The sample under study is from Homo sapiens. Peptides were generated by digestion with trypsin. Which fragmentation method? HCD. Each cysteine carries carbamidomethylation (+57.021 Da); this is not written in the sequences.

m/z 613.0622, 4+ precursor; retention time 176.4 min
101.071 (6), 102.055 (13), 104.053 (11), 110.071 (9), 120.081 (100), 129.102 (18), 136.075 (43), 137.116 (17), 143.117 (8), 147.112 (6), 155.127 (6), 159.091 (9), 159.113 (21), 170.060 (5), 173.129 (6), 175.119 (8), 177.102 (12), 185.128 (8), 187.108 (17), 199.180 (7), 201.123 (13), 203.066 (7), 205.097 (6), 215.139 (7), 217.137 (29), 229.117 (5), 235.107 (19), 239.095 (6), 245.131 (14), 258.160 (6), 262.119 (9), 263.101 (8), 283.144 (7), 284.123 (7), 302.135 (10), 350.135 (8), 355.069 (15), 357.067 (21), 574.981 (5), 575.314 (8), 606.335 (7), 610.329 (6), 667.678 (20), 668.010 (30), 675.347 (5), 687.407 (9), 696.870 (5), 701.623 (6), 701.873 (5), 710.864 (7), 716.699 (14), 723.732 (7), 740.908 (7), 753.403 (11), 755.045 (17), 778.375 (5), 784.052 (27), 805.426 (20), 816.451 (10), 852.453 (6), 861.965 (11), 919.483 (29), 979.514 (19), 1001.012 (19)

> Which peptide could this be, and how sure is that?
1) VSDFYDIEERLGSGKFGQVFR: firm, 99%

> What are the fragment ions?
101.07 imm(Q), 102.06 imm(E), 120.08 imm(F), 136.08 imm(Y), 159.11 a2, 175.12 y1, 177.10 int. FG-28, 187.11 b2, 201.12 int. DI-28, 203.07 int. SD, 205.10 int. FG, 229.12 int. DI, 235.11 int. DF-28, 263.10 int. DF, 284.12 b3-18, 302.14 b3, 350.14 int. SDF, 574.98 y15(3+), 575.31 y15(3+) 13C, 606.34 y5, 667.68 y17(3+), 668.01 y17(3+) 13C, 716.70 y18(3+), 740.91 y13(2+), 753.40 y6, 755.05 y19(3+), 784.05 y20(3+), 805.43 y14(2+), 861.97 y15(2+), 919.48 y16(2+), 1001.01 y17(2+)